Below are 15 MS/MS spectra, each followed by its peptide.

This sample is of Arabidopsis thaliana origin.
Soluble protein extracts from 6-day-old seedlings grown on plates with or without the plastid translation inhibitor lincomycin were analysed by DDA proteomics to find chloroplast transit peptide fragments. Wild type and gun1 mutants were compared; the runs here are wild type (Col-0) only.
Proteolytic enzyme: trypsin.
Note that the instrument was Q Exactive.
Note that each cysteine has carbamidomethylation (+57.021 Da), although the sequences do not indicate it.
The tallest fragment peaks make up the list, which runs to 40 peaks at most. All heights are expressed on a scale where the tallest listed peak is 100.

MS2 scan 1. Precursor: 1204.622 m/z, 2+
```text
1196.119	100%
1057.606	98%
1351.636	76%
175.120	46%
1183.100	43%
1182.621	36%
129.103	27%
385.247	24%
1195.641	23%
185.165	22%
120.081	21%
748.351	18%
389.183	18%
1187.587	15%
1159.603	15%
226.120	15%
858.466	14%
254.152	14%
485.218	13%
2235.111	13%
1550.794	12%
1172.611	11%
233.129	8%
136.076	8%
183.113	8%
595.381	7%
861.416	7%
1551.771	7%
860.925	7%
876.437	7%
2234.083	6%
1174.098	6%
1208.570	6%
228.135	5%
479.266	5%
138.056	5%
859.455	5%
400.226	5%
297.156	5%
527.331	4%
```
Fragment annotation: 175.12: y1, 1057.61: y10, 527.33: b5, 858.47: b8, 1351.64: b12, 860.93: b16²⁺, 400.23: y3-NH3, 2235.11: y21-NH3, 1196.12: prec-NH3²⁺, 228.14: int(LN), 385.25: int(ASLL), 120.08: immonium F
Peptide call: RVTAVTTECAFDALNAASLLER - 0.90
Elemental formula: C102H170N30O35S; Matched intensity: 53%; Bonds covered: 5 of 21; Neutral mass: 2407.229 Da

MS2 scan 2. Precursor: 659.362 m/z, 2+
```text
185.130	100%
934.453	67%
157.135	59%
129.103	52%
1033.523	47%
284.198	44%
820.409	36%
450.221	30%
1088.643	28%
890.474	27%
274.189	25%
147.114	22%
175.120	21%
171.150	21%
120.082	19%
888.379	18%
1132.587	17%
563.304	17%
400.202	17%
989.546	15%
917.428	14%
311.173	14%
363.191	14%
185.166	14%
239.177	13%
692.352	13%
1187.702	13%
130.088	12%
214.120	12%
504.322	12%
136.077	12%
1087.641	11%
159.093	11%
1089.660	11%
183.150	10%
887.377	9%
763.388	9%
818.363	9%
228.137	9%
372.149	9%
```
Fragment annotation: 147.11: y1, 363.19: y3, 450.22: y4, 563.30: y5, 692.35: y6, 763.39: y7, 820.41: y8, 934.45: y9, 1033.52: y10, 1132.59: y11, 185.13: b2, 284.20: b3, 129.10: y1-H2O, 130.09: y1-NH3, 917.43: y9-NH3, 157.14: a2, 214.12: int(VN)
Peptide call: ALVVNGAEISSEK at M+1 - 0.90
Elemental formula: C56H97N15O21; Matched intensity: 62%; Bonds covered: 10 of 12; Neutral mass: 1316.709 Da (M+1 peak)

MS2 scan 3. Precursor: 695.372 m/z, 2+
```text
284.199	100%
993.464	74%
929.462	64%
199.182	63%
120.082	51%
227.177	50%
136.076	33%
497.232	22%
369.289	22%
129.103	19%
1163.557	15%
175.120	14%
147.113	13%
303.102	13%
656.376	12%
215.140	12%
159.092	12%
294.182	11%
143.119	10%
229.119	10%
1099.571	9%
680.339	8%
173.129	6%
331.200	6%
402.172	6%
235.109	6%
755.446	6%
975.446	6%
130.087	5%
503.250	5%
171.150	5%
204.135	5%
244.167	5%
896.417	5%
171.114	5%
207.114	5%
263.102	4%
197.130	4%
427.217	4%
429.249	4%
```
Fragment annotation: 147.11: y1, 204.14: y2, 680.34: y6, 896.42: y8, 993.46: y9, 497.23: y9²⁺, 1163.56: y11, 227.18: b2, 284.20: b3, 129.10: y1-H2O, 130.09: y1-NH3, 503.25: y5-CH4SO, 929.46: y9-CH4SO, 975.45: y9-H2O, 1099.57: y11-CH4SO, 199.18: a2, 143.12: int(LG-CO), 171.11: int(LG)
Peptide call: LLGLPSELM[Oxidation]SEGK - 0.99
Elemental formula: C60H104N14O21S; Matched intensity: 66%; Bonds covered: 7 of 12; Neutral mass: 1388.729 Da

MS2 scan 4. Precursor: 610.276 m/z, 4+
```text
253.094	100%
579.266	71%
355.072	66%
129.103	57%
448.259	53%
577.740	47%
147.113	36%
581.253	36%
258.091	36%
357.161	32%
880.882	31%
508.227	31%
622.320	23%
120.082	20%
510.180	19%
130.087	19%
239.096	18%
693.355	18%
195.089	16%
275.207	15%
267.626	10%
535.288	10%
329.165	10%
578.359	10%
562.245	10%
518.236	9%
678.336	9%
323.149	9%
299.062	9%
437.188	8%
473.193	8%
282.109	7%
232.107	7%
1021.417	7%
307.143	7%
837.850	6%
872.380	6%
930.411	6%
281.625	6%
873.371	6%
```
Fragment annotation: 147.11: y1, 448.26: y4, 535.29: y5, 622.32: y6, 693.36: y7, 880.88: y17²⁺, 930.41: y18²⁺, 195.09: b2, 323.15: b3, 437.19: b4, 508.23: b5, 579.27: b6, 678.34: b7, 837.85: b16²⁺, 873.37: b17²⁺, 129.10: y1-H2O, 130.09: y1-NH3, 872.38: y17-NH3²⁺, 562.25: b6-NH3, 281.63: b6-NH3²⁺, 253.09: int(HD), 120.08: immonium F
Peptide call: GHQNAAVSENQNHDDGAASSPGFK - 0.99
Elemental formula: C99H148N34O39; Matched intensity: 61%; Bonds covered: 12 of 23; Neutral mass: 2437.075 Da

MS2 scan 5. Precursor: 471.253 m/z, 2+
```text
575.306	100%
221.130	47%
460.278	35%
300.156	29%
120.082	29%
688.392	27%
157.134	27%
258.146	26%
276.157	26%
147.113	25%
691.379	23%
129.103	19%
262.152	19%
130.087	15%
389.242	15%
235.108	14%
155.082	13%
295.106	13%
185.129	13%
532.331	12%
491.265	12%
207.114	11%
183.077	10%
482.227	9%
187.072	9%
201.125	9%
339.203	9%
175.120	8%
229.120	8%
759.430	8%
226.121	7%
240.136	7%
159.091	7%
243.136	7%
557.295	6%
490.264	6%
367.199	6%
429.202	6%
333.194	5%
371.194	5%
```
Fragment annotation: 147.11: y1, 276.16: y2, 389.24: y3, 460.28: y4, 575.31: y5, 688.39: y6, 759.43: y7, 183.08: b2, 367.20: b4, 482.23: b5, 129.10: y1-H2O, 130.09: y1-NH3, 258.15: y2-H2O, 557.30: y5-H2O, 155.08: a2, 226.12: a3, 339.20: a4, 157.13: int(AL-CO), 185.13: int(AL), 187.07: int(DA), 201.13: int(LD-CO), 229.12: int(LD), 243.14: int(LE), 300.16: int(ALD), 371.19: int(AALD), 429.20: int(DALE)
Peptide call: [Gln->pyro-Glu]-QAALDALEK - 0.99
Elemental formula: C41H68N10O15; Matched intensity: 69%; Bonds covered: 7 of 8; Neutral mass: 940.491 Da

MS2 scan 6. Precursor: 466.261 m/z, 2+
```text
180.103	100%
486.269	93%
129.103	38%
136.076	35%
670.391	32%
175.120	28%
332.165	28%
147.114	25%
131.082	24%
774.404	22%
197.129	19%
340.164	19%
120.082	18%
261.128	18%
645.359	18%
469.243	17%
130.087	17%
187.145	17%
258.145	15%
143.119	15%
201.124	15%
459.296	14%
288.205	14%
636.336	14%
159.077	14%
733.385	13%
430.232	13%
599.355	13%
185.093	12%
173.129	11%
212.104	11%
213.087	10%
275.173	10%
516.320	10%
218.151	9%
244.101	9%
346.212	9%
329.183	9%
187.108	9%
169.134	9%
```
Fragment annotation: 147.11: y1, 218.15: y2, 346.21: y3, 459.30: y4, 129.10: y1-H2O, 130.09: y1-NH3, 201.12: y2-NH3, 329.18: y3-NH3, 213.09: b2-H2O
Peptide call: ETEIIQAK - 0.90
Elemental formula: C40H70N10O15; Matched intensity: 18%; Bonds covered: 4 of 7; Neutral mass: 930.507 Da
Probably mixed in: LM[Oxidation]ALPNQK, charge 2, m/z 465.76; its peaks: 261.13: b2, 275.17: y2, 332.17: b3, 486.27: y4, 599.36: y5, 670.39: y6

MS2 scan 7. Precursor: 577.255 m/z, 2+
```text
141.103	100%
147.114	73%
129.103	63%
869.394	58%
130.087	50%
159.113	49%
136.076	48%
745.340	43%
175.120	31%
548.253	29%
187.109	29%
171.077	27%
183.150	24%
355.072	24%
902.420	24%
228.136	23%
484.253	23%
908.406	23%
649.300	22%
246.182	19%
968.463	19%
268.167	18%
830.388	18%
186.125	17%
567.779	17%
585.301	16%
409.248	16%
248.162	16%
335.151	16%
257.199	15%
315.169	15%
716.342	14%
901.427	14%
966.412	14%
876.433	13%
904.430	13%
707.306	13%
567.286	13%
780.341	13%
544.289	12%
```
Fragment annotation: 175.12: y1, 548.25: y4, 649.30: y5, 780.34: y6, 484.25: y4-CH4SO, 585.30: y5-CH4SO, 716.34: y6-CH4SO, 830.39: y7-CH4SO, 171.08: b2-H2O
Peptide call: STANMTPM[Oxidation]ER - 0.90
Elemental formula: C44H76N14O18S2; Matched intensity: 18%; Bonds covered: 4 of 9; Protein match: Ubiquitin carboxyl-terminal hydrolase 3 (UCH3, Q8GWE1); Neutral mass: 1152.495 Da

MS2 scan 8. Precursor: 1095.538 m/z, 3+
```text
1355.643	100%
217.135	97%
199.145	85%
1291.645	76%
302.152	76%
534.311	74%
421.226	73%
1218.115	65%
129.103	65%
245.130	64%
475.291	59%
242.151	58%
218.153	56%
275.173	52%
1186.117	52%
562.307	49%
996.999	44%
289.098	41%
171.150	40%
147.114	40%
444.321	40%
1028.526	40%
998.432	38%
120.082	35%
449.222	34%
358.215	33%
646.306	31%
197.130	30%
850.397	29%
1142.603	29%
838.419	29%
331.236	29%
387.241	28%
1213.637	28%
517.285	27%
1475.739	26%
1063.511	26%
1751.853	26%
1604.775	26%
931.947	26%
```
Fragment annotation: 147.11: y1, 218.15: y2, 275.17: y3, 475.29: y5, 998.43: y9, 1355.64: y12, 1063.51: y20²⁺, 1218.12: y23²⁺, 302.15: b3, 449.22: b4, 562.31: b5, 850.40: b7, 129.10: y1-H2O, 1291.65: y12-CH4SO, 1186.12: y23-CH4SO²⁺, 421.23: a4, 534.31: a5, 242.15: int(IAG), 358.22: int(PFL), 646.31: int(PFLCQ), 120.08: immonium F
Peptide call: FGPFLCQPVIAGLGDDNKPFICTM[Oxidation]DSIGAK - 0.90
Elemental formula: C146H226N36O44S3; Matched intensity: 60%; Bonds covered: 11 of 29; Neutral mass: 3283.592 Da

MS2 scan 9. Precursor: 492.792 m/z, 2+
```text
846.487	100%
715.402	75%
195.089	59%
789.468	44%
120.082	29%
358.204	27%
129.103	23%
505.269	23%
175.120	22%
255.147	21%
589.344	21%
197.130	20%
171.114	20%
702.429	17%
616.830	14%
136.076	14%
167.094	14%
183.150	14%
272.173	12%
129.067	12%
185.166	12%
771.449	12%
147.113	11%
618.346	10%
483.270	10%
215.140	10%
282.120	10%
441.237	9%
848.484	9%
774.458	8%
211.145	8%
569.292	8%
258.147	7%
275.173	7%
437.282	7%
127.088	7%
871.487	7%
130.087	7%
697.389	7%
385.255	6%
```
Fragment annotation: 147.11: y1, 275.17: y2, 505.27: y4, 618.35: y5, 715.40: y6, 358.20: y6²⁺, 871.49: y8, 171.11: b2, 129.10: y1-H2O, 130.09: y1-NH3, 258.15: y2-NH3, 697.39: y6-H2O, 441.24: int(PLTE), 569.29: int(PLTEQ)
Peptide call: LGVPLTEQK - 0.99
Elemental formula: C44H77N11O14; Matched intensity: 32%; Bonds covered: 7 of 8; Neutral mass: 983.569 Da

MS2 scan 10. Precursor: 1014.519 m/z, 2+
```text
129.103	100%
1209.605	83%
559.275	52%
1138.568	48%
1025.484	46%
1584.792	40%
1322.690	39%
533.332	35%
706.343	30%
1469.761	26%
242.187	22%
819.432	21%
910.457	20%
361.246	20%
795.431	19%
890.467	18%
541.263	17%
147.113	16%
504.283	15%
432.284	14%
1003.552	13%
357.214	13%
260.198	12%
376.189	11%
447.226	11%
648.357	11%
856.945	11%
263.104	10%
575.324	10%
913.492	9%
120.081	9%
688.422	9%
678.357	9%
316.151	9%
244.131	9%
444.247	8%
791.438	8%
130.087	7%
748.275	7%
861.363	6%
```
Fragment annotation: 147.11: y1, 260.20: y2, 361.25: y3, 432.28: y4, 533.33: y5, 648.36: y6, 795.43: y7, 910.46: y8, 1025.48: y9, 1138.57: y10, 1209.61: y11, 1322.69: y12, 1469.76: y13, 1584.79: y14, 856.95: y15²⁺, 913.49: y16²⁺, 316.15: b3, 444.25: b4, 559.28: b5, 706.34: b6, 819.43: b7, 890.47: b8, 1003.55: b9, 129.10: y1-H2O, 130.09: y1-NH3, 242.19: y2-H2O, 541.26: b5-H2O, 791.44: a7, 244.13: int(KD), 263.10: int(DF), 357.21: int(DLK), 376.19: int(DFL), 447.23: int(DFLA), 504.28: int(LKDF), 120.08: immonium F
Peptide call: SDLKDFLAIDDFDTATIK - 0.99
Elemental formula: C91H142N20O32; Matched intensity: 95%; Bonds covered: 16 of 17; Neutral mass: 2027.023 Da

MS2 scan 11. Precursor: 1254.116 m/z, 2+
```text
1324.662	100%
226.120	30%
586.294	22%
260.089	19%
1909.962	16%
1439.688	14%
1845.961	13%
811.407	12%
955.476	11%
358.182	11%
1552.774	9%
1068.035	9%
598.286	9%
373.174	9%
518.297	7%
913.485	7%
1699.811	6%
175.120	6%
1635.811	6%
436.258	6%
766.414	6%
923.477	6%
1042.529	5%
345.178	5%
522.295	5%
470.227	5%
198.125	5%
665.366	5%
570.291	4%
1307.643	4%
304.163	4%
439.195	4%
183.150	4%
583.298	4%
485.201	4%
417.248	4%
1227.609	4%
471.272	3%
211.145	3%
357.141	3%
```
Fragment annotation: 175.12: y1, 304.16: y2, 417.25: y3, 518.30: y4, 665.37: y5, 766.41: y6, 913.49: y7, 1042.53: y8, 1227.61: y10, 1324.66: y11, 1439.69: y12, 1552.77: y13, 1699.81: y14, 1909.96: y16, 955.48: y16²⁺, 1068.04: y18²⁺, 260.09: b3, 373.17: b4, 470.23: b5, 598.29: b6, 1307.64: y11-NH3, 1635.81: y14-CH4SO, 1845.96: y16-CH4SO, 923.48: y16-CH4SO²⁺, 345.18: a4, 570.29: a6, 183.15: int(LP-CO), 198.13: int(PQ-CO), 211.15: int(LP), 226.12: int(PQ), 358.18: int(PIM[Oxidation]), 436.26: int(LPQP), 583.30: int(PQPIM[Oxidation]), 586.29: int(PIM[Oxidation]LD)
Peptide call: SGDLPQPIM[Oxidation]LDPGQEFTFTIER - 0.99
Elemental formula: C111H171N27O37S; Matched intensity: 92%; Bonds covered: 17 of 21; Neutral mass: 2506.217 Da

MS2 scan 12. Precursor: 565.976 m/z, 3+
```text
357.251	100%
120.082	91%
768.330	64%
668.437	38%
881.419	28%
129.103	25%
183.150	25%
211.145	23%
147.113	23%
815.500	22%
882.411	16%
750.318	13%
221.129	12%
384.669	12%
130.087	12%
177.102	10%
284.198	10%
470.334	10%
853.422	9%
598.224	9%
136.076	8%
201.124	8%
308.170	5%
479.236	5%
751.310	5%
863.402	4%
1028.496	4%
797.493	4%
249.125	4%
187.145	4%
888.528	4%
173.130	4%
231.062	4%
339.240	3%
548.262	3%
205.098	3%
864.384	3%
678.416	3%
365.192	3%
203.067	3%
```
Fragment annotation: 147.11: y1, 357.25: y3, 470.33: y4, 284.20: y5²⁺, 668.44: y6, 815.50: y7, 308.17: b3, 365.19: b4, 479.24: b5, 768.33: b8, 384.67: b8²⁺, 881.42: b9, 1028.50: b10, 129.10: y1-H2O, 130.09: y1-NH3, 339.24: y3-H2O, 797.49: y7-H2O, 548.26: b6-H2O, 750.32: b8-H2O, 751.31: b8-NH3, 863.40: b9-H2O, 864.38: b9-NH3, 853.42: a9, 183.15: int(PL-CO), 203.07: int(SD), 211.15: int(PL), 221.13: int(FT-CO), 249.13: int(FT), 120.08: immonium F
Peptide call: LGHGNSSDLFTPLPIK - 0.99
Elemental formula: C77H122N20O23; Matched intensity: 89%; Bonds covered: 10 of 15; Protein match: Ultraviolet-B receptor UVR8 (UVR8, Q9FN03); Neutral mass: 1694.906 Da

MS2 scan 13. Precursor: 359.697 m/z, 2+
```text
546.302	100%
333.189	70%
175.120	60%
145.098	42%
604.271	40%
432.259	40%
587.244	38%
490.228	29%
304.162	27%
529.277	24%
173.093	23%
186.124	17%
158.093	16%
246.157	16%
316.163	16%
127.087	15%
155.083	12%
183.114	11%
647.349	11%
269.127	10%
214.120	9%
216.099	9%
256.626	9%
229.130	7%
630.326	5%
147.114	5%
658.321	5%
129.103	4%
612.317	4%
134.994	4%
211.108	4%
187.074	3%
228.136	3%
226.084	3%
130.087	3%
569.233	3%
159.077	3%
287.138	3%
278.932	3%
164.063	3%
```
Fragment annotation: 175.12: y1, 246.16: y2, 333.19: y3, 432.26: y4, 546.30: y5, 647.35: y6, 173.09: b2, 287.14: b3, 158.09: y1-NH3, 229.13: y2-NH3, 316.16: y3-NH3, 529.28: y5-NH3, 630.33: y6-NH3, 155.08: b2-H2O, 269.13: b3-H2O, 145.10: a2, 159.08: int(SA), 186.12: int(NV-CO), 214.12: int(NV), 216.10: int(TN)
Peptide call: ATNVSAR - 0.99
Elemental formula: C28H51N11O11; Matched intensity: 69%; Bonds covered: 6 of 6; Neutral mass: 717.379 Da

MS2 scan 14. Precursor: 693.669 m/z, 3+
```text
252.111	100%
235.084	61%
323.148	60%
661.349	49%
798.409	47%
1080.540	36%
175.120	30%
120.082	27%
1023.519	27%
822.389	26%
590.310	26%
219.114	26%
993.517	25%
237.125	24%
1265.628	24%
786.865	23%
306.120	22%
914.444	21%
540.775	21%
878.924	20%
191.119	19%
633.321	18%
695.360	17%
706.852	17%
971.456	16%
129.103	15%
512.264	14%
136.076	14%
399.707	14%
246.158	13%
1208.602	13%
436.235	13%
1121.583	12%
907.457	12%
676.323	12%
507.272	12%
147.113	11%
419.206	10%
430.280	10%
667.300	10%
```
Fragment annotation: 175.12: y1, 246.16: y2, 430.28: y4, 590.31: y5, 661.35: y6, 798.41: y7, 399.71: y7²⁺, 1023.52: y9, 512.26: y9²⁺, 1080.54: y10, 540.78: y10²⁺, 1208.60: y12, 1265.63: y13, 633.32: y13²⁺, 706.85: y14²⁺, 786.87: y15²⁺, 822.39: y16²⁺, 878.92: y17²⁺, 914.44: y18²⁺, 252.11: b2, 323.15: b3, 436.24: b4, 507.27: b5, 667.30: b6, 235.08: b2-NH3, 306.12: b3-NH3, 419.21: b4-NH3, 120.08: immonium F
Peptide call: NHALACFGGAGPQHACAIAR - 0.99
Elemental formula: C87H135N31O25S2; Matched intensity: 79%; Bonds covered: 15 of 19; Neutral mass: 2077.985 Da

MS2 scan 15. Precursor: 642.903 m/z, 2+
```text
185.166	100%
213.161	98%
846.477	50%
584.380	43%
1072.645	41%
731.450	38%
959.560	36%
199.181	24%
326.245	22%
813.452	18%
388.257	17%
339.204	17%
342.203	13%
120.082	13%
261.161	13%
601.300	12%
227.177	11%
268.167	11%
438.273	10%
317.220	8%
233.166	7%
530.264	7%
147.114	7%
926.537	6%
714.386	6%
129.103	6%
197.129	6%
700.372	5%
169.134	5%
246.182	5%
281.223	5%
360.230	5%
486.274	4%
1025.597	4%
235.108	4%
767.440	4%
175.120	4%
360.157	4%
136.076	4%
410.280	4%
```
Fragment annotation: 147.11: y1, 246.18: y2, 317.22: y3, 388.26: y4, 584.38: y6, 731.45: y7, 846.48: y8, 959.56: y9, 1072.65: y10, 213.16: b2, 326.25: b3, 129.10: y1-H2O, 185.17: a2, 169.13: int(PV-CO), 197.13: int(PV), 199.18: int(LL-CO), 227.18: int(LL), 268.17: int(PVA), 339.20: int(PVAA), 342.20: int(LLD), 360.16: int(DFP), 438.27: int(PVAAV), 120.08: immonium F
Peptide call: IVLLDFPVAAVK - 0.99
Elemental formula: C63H105N13O15; Matched intensity: 84%; Bonds covered: 9 of 11; Neutral mass: 1283.791 Da